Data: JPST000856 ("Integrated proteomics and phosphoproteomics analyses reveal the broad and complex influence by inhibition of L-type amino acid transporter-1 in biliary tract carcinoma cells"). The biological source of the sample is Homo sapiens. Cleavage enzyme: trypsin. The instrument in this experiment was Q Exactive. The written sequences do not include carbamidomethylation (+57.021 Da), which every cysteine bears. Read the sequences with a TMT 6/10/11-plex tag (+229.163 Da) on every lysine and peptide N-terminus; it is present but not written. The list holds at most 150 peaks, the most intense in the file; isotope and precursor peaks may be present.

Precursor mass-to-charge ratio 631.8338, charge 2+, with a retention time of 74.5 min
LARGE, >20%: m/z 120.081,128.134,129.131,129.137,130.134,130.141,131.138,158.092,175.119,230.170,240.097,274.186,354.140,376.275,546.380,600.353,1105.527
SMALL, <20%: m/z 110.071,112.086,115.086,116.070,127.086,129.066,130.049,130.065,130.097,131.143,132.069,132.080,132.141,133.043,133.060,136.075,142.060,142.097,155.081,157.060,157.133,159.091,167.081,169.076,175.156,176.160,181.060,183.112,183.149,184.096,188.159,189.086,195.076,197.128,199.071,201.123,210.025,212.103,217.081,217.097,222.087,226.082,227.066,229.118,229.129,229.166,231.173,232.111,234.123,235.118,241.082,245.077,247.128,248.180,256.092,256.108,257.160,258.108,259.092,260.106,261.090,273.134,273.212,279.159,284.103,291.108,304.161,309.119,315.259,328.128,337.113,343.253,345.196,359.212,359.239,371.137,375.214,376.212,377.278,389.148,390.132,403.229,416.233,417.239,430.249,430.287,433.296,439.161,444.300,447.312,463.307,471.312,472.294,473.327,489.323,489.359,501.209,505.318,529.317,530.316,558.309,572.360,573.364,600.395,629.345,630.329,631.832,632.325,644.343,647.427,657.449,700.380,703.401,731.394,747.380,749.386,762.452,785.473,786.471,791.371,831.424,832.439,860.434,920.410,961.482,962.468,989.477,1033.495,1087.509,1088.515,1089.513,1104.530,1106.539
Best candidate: IEQMEEVR
Match probability: 0.99
Modified residues: only the fixed ones | Monoisotopic mass: 1261.6539 Da | Matched intensity: 56% | Cleavages seen: 7 of 7
What each peak is: Imm-R-NH3 = 112.086, tag reporter = 128.134, tag reporter = 129.131, tag reporter = 129.137, tag reporter = 130.134, tag reporter = 130.141, tag reporter = 131.138, tag reporter = 131.143, y1-NH3 = 158.092, y1 = 175.119, tag ion = 230.170, tag ion iso1 = 231.173, y2-NH3 = 257.160, y2 = 274.186, a1 = 315.259, b1 = 343.253, int(EQM-H2O) = 371.137, int(EQM) = 389.148, int(MEE) = 390.132, y3 = 403.229, a2 = 444.300, b2 = 472.294, a3 = 572.360, a3 iso1 = 573.364, b3 = 600.353, p++ = 631.832, a4 = 703.401, b4 = 731.394, y6 = 791.371, a5 = 832.439, b5 = 860.434, y7 = 920.410, a6 = 961.482, b6 = 989.477